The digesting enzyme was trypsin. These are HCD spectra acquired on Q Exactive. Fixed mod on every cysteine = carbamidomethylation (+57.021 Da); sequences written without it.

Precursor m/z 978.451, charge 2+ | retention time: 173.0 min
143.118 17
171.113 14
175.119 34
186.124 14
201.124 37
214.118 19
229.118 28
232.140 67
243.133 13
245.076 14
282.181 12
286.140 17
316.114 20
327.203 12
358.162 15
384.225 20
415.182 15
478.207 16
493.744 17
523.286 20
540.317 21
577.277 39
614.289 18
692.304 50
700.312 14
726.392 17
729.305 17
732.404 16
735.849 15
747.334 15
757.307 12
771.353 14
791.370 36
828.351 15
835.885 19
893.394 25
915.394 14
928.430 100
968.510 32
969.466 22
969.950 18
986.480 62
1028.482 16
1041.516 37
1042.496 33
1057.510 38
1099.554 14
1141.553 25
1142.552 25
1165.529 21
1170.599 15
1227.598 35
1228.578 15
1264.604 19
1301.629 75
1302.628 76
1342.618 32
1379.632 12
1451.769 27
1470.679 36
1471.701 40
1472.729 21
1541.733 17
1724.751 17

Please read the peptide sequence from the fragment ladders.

The uncharged mass of the precursor at m/z 978.451 (2+) is 1954.887 Da.

y ladder (C-terminus first), start = water + proton (19.018):
y1 175.119: +156.101 = R
y2 232.140: +57.021 = G
y4 478.207: +246.067 = possibly D + M
y5 577.277: +99.070 = V
y6 692.304: +115.027 = D
y7 791.370: +99.066 = V
y8 928.430: +137.060 = H
y9 1041.516: +113.086 = L/I
y10 1227.598: +186.082 = W
y11 1342.618: +115.020 = D
y? 1470.679: +128.061 = possibly Q, or A + G
y? 1541.733: +71.054 = A
From the last y ion to the intact peptide (MH+): 414.16 = residues not identified by this step

From the N-terminus, the b series, with one proton (1.007) as its origin:
b2 171.113: +170.106 = possibly A + V, or G + L/I
b3 286.140: +115.027 = D
b4 415.182: +129.042 = E
b? 729.305: +314.123 = possibly Q + W
b? 915.394: +186.089 = W
b? 1028.482: +113.088 = L/I
b? 1165.529: +137.047 = H
b? 1264.604: +99.075 = V
b? 1379.632: +115.028 = D
b? 1724.751: +345.119 = residues not identified by this step
Remaining mass between the last b ion and MH+ - H2O: 213.13 = possibly G + R

So far the sequence reads <gap 170.106>DEA<gap 128.061>DWLHVDV<gap 246.067>GR, with masses in place of the unread parts. L = Leu or Ile.

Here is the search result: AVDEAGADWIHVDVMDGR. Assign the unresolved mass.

AV weighs 170.106, for the gap of 170.106.
GA weighs 128.059, for the gap of 128.061.
MD weighs 246.067, for the gap of 246.067.
Total: 1954.884 Da calculated, 1954.887 Da from the precursor.

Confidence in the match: high
Peak identities:
- 143.118: a2
- 171.113: b2
- 175.119: y1
- 232.140: y2
- 245.076: int(DE)
- 286.140: b3
- 316.114: int(DEA)
- 415.182: b4
- 478.207: y4
- 577.277: y5
- 692.304: y6
- 729.305: b8
- 735.849: y13^2+
- 771.353: y14^2+
- 791.370: y7
- 835.885: y15^2+
- 893.394: y16^2+
- 915.394: b9
- 928.430: y8
- 969.950: parent-NH3^2+
- 1028.482: b10
- 1041.516: y9
- 1165.529: b11
- 1227.598: y10
- 1264.604: b12
- 1342.618: y11
- 1379.632: b13
- 1470.679: y13
- 1541.733: y14
- 1724.751: b16